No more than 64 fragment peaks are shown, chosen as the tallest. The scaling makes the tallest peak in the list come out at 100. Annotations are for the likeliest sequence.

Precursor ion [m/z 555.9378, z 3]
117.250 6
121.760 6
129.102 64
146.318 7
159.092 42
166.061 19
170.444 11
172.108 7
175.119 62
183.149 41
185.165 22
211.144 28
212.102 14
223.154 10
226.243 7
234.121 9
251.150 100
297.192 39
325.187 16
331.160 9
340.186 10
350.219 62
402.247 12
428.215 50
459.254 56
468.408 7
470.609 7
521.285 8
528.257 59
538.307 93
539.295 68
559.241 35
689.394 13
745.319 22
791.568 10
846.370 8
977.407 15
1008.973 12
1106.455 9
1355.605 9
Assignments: 175.12 y1 +R | 559.24 y4 +SC(cam)H | 745.32 y5 +W | 846.37 y6 +T | 977.41 y7 +M | 1106.46 y8 +E | 251.15 b2 +LH | 350.22 b3 +V | 689.39 b6 +PIE | 223.15 a2 | 340.19 PIE internal | 159.09 imm(W)
Likeliest peptide: LHVPIEMTWSC(cam)HR (99%)
Mods: carbamidomethylation on C11 | Elemental formula: C73H112N22O19S2 | Calculated monoisotopic mass: 1664.7916 Da | Mass error: +0.0 ppm | Source protein: 7-cyano-7-deazaguanine synthase (queC2, A0A060HV57) | Position in protein: 172-184 | Organism: Nitrososphaera viennensis | Order taken from the database: L1-H2, P4-I5, S10-H12

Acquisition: Sampled organism(s): Nitrososphaera viennensis EN76. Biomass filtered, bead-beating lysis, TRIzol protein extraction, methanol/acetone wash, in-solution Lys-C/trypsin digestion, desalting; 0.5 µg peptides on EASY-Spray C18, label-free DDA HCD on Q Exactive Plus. Sample details: strain: EN76; material: cells; treatment: copper limitation (TETA chelator); time: 13 days; extract: TRIzol protein extract. Proteins were cut into peptides with trypsin. Instrument used: Q Exactive Plus. Fragment m/z values are singly charged equivalents where a charge could be assigned, and as recorded otherwise.